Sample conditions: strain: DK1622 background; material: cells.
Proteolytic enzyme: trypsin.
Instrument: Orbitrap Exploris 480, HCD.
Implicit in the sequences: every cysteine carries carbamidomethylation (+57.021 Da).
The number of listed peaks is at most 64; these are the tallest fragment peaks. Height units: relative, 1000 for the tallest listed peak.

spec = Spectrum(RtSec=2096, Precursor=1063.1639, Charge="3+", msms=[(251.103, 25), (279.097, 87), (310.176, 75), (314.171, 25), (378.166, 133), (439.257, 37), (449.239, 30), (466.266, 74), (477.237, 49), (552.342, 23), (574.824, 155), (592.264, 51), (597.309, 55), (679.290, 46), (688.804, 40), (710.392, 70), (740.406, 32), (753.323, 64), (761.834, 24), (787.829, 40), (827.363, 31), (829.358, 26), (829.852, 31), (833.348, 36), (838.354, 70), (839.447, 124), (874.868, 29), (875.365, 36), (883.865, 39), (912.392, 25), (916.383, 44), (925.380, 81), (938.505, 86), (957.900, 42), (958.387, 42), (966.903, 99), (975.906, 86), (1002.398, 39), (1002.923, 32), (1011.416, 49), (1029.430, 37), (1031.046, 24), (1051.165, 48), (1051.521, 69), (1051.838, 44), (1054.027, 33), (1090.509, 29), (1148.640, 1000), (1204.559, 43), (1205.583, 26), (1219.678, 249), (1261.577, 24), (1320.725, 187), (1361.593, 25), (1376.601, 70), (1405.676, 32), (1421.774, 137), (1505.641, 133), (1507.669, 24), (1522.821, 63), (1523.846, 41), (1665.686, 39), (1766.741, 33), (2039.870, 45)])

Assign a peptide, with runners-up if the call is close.
YDVVDSPKDANGDECTTTAPLVELMGVYK, 99%

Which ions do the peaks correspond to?
a(2) at 251.103; b(2) at 279.097; y(2) at 310.176; int DVV at 314.171; b(3) at 378.166; int PLVE at 439.257; y(4)-NH3 at 449.239; y(4) at 466.266; b(4) at 477.237; int PLVEL at 552.342; y(10)(2+) at 574.824; b(5) at 592.264; y(5) at 597.309; b(6) at 679.290; b(13)(2+) at 688.804; y(6) at 710.392; b(14)(2+) at 753.323; b(15)(2+) at 833.348; b(16)-H2O(2+) at 874.868; b(16)-H2O(2+) M+1 at 875.365; b(16)(2+) at 883.865; b(17)-H2O(2+) at 925.380; y(8) at 938.505; b(18)-H2O(2+) at 975.906; b(19)-H2O(2+) at 1011.416; b(10) at 1090.509; y(10) at 1148.640; b(11) at 1204.559; y(11) at 1219.678; b(12) at 1261.577; y(12) at 1320.725; b(13) at 1376.601; y(26)(2+) at 1405.676; y(13) at 1421.774; b(14) at 1505.641; y(14) at 1522.821; b(15) at 1665.686; b(16) at 1766.741; b(19) at 2039.870

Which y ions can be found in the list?
y2, y4, y5, y6, y8, y10, y11, y12, y13, y14 and y26.

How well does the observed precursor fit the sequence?
m/z calculated: 1063.1652. Resulting error: -1.2 ppm.